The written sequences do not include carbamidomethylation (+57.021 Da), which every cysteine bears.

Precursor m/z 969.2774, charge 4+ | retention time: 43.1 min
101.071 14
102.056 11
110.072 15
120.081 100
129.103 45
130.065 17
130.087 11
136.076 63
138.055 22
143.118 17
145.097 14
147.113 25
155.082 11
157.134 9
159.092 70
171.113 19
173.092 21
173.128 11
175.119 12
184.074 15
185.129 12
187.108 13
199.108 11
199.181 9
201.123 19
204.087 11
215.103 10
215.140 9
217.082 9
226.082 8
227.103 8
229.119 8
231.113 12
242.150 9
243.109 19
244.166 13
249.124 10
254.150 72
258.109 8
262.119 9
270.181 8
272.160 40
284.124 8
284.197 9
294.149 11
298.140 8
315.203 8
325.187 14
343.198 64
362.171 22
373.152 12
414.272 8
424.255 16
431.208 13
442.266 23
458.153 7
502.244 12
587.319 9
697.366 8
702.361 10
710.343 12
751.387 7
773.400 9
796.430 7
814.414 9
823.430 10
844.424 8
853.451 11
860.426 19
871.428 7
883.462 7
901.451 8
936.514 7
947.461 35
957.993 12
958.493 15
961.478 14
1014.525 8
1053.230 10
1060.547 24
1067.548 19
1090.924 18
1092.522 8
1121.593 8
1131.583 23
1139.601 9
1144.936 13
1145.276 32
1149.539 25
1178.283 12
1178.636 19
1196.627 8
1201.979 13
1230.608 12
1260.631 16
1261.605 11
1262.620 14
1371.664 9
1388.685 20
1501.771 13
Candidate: ATVAVYLESLQDTKITLIINWLQEALSSASLAHM[+15.9949]K, probability 99%
Molecular formula: C174H285N43O54S
Calculated monoisotopic mass: 3873.0598 Da
Precursor mass error: +5.3 ppm
Cleavages seen: 22 of 34
From protein: Apolipoprotein B-100 (APOB, P04114)
Residues: 2475-2509
Organism: Homo sapiens
Observed mass: 3873.080 Da
Residues whose order the peaks leave open: A1-T2, Y6-I15, T16-L17, S30-L31
Fragment ions:
101.07 → Imm-Q
102.06 → Imm-E
110.07 → Imm-H
129.10 → y1-H2O
130.09 → y1-NH3
136.08 → Imm-Y
143.12 → internal VA-CO
145.10 → a2
147.11 → y1
155.08 → b2-H2O
157.13 → internal AL-CO
159.09 → Imm-W
171.11 → internal VA
173.09 → b2
173.13 → internal TV-CO
185.13 → internal AL
201.12 → internal TV
215.14 → internal IT
217.08 → internal ES
242.15 → internal LQ
243.11 → y4-NH3++
244.17 → a3
254.15 → b3-H2O
258.11 → internal QE
270.18 → internal VAV
272.16 → b3
294.15 → y2
315.20 → a4
325.19 → b4-H2O
343.20 → b4
414.27 → a5
424.26 → b5-H2O
431.21 → y3
442.27 → b5
502.24 → y4
587.32 → b6-H2O
702.36 → y6
751.39 → y14++
773.40 → y7
796.43 → y8-CH4SO
844.42 → y15++
860.43 → y8
883.46 → y9-CH4SO
901.45 → y16++
947.46 → y9
957.99 → y17++
958.49 → y17++ 13C
1014.53 → y18++
1060.55 → y10
1121.59 → y20++
1131.58 → y11
1144.94 → y30+++
1145.28 → y30+++ 13C
1178.64 → b21-NH3++
1196.63 → y12-CH4SO
1260.63 → y12
1371.66 → y13-NH3
1388.69 → y13
1501.77 → y14

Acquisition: The biological source of the sample is Homo sapiens. Conditions of this sample: material: blood plasma; clinical group: obesity; extract: undepleted plasma digest. Digest: trypsin. Peptide fragmentation: HCD.